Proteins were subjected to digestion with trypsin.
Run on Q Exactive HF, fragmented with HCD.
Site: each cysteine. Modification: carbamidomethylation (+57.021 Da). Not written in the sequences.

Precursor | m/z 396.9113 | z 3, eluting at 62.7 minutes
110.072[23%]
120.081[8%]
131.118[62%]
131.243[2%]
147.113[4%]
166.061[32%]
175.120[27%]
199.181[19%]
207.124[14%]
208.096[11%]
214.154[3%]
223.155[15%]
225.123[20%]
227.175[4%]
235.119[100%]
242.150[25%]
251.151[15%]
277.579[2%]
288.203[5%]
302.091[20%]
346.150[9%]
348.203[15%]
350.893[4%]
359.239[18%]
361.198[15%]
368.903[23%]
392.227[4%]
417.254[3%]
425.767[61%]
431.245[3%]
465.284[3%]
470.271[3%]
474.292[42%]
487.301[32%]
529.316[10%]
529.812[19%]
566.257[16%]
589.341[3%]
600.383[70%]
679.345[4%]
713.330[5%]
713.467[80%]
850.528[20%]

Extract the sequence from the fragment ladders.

The precursor at m/z 396.9113 with charge 3+ has a neutral mass of 1187.712 Da.

y series, read from the C-terminus, starting from water plus a proton (19.018):
y1 175.120: +156.102 = R
y2 288.203: +113.083 = L/I
y3 359.239: +71.036 = A
y4 487.301: +128.062 = Q
y5 600.383: +113.082 = L/I
y6 713.467: +113.084 = L/I
y7 850.528: +137.061 = H
Last y ion to whole peptide (MH+): 338.19 = a gap of unknown composition

From the N-terminus, the b series, with one proton (1.007) as its origin:
b2 242.150: +241.143 = possibly L/I + Q (order not shown)
b? 589.341: +347.191 = a gap of unknown composition

From b 242.150, y 850.528 and the neutral mass: 97.05 = P

Partial sequence: [241.143 Da]PHLLQALR. Leu and Ile weigh the same, so both are written L.

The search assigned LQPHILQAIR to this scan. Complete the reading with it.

241.143: LQ, 241.143 by calculation
The whole peptide comes to 1187.714 Da, against 1187.712 measured.

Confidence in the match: high, 99%
Marked peaks: imm. H = 110.072; y1 = 175.120; internal-IL-CO = 199.181; internal-PH-CO = 207.124; a2 = 214.154; internal-HI-CO = 223.155; b2-NH3 = 225.123; internal-IL = 227.175; internal-PH = 235.119; b2 = 242.150; internal-HI = 251.151; y2 = 288.203; internal-PHI = 348.203; y3 = 359.239; y7-NH3 2+ = 417.254; y7 2+ = 425.767; y4-NH3 = 470.271; y8 2+ = 474.292; y4 = 487.301; y9-NH3 2+ = 529.812; b5 = 589.341; y5 = 600.383; y6 = 713.467; y7 = 850.528